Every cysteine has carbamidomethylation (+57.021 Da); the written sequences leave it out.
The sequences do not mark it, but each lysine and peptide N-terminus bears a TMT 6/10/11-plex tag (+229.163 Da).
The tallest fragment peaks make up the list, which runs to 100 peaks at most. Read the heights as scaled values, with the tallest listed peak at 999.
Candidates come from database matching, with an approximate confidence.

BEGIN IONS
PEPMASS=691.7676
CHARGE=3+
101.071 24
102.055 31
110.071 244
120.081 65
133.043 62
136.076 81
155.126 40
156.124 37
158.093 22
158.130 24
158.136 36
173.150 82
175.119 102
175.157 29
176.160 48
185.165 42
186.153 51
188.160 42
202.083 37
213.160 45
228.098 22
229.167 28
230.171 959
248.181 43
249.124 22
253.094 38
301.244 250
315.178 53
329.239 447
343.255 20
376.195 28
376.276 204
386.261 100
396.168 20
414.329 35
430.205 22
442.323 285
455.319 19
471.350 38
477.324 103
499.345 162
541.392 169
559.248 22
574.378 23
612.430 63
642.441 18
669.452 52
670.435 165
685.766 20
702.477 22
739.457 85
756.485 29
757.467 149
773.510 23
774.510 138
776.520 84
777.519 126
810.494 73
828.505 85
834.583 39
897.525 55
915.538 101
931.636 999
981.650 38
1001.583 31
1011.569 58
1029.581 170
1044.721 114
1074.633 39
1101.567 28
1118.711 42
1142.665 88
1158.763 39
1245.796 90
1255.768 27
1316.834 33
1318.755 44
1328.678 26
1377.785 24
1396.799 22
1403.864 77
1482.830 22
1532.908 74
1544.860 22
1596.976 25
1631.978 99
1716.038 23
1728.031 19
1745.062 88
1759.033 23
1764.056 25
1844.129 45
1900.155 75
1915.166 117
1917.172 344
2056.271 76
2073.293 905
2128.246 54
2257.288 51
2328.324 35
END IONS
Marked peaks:
376.276: y1 +K
477.324: y2 +T
834.583: y3 +K
931.636: y4 +P
1044.721: y5 +I
1158.763: y6 +N
1245.796: y7 +S
1316.834: y8 +A
1403.864: y9 +S
1532.908: y10 +E
1631.978: y11 +V
1745.062: y12 +I
329.239: b1 +V
442.323: b2 +I
541.392: b3 +V
670.435: b4 +E
757.467: b5 +S
828.505: b6 +A
915.538: b7 +S
1029.581: b8 +N
1142.665: b9 +I
1596.976: b11 +PK
1728.031: y12-NH3
739.457: b5-H2O
810.494: b6-H2O
897.525: b7-H2O
1011.569: b8-H2O
301.244: a1
414.329: a2
642.441: a4
1001.583: a8
685.766: precursor-H2O 3+
2073.293: precursor
185.165: int(IV-CO)
202.083: int(SN)
213.160: int(IV)
455.319: int(PK)
669.452: int(IPKT)
102.055: imm E
230.171: tag ion
Top candidate: VIVESASNIPKTK, 0.99
PTMs: only the fixed ones; Elemental formula: C85[13C]12H168N19[15N]3O26; Error: -0.2 ppm; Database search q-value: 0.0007; Organism: Homo sapiens; Precursor neutral mass: 2072.281 Da; Residues whose order the peaks leave open: none

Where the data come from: Species sampled: Homo sapiens. Sample details: strain: iPSC line with NKX2-1 GFP and SFTPC tdTomato reporters; material: iPSC-derived alveolar epithelial type 2 cells; genotype: doxycycline-inducible KRAS G12D in AAVS1; extract: whole proteome; tmt mix: doxycycline vs vehicle. Proteins were subjected to digestion with trypsin. Acquired on Q Exactive HF-X. Where isotope peaks gave a fragment's charge, it was converted to its singly charged m/z.